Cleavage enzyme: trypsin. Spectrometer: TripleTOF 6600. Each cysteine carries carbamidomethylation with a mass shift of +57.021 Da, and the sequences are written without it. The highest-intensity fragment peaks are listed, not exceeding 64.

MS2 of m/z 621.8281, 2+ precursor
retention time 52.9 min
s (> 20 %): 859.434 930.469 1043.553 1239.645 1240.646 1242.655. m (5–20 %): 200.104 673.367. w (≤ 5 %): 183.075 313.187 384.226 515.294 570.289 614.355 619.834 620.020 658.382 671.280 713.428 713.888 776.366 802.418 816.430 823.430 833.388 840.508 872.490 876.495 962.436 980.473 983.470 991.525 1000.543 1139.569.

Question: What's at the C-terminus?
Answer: K, that is, lysine.

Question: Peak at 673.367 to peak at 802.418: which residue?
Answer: Spacing 129.051 -> glutamate (E), residue mass 129.043.

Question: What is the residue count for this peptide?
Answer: Residues: 12.

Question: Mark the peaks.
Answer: y6 (673.367) | y7 +E (802.418) | y8 +G (859.434) | y9 +A (930.469) | y10 +I (1043.553) | b2 +AQ (200.104) | b3 +I (313.187) | b4 +A (384.226) | b6 +GE (570.289) | b10 (983.470) | b2-NH3 (183.075) | p (1242.655)

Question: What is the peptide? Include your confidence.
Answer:
1. AQIAGEPQGMLK (0.99)

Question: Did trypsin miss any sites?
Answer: Missed sites: 0.

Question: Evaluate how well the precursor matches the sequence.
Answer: Compared with the calculated m/z (621.8292), the error amounts to -1.7 ppm.

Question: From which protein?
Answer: Soluble pyridine nucleotide transhydrogenase (sthA, O05139), residues 384 to 395 (shared; other genes: 2).

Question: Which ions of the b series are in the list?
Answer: b2, b3, b4, b6 and b10.